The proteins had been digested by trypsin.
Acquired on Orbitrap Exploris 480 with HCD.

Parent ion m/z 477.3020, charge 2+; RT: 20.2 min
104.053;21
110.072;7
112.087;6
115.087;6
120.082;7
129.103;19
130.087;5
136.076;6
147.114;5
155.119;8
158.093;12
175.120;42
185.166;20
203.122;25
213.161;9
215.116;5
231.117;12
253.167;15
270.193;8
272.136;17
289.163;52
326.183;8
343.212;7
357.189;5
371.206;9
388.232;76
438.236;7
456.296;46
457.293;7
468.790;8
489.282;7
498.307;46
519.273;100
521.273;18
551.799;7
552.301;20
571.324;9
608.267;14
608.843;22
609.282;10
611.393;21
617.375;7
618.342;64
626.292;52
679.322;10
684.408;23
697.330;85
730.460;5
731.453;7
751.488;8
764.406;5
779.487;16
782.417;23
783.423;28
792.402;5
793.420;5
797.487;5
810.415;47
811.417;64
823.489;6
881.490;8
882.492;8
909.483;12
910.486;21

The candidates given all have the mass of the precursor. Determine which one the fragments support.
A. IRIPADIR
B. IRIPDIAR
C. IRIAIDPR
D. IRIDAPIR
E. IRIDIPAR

Candidate E: IRIDIPAR.

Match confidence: confident, 99%
Ion assignments:
imm. R-NH3: 112.087
y1-NH3: 158.093
y1: 175.120
b2-NH3: 253.167
b2: 270.193
y3-NH3: 326.183
y3: 343.212
y4: 456.296
parent-NH3(2+): 468.790
b4: 498.307
y5: 571.324
b5: 611.393
y6: 684.408
a7: 751.488
b7: 779.487
y7-NH3: 823.489
Probably mixed in: EARPGDAIVMVGGR, charge 3, m/z 476.59; its peaks: y3 289.163, b3 357.189, y4 388.232, y5 519.273, y6 618.342, b6 626.292, b7 697.330, b8 810.415, b9 909.483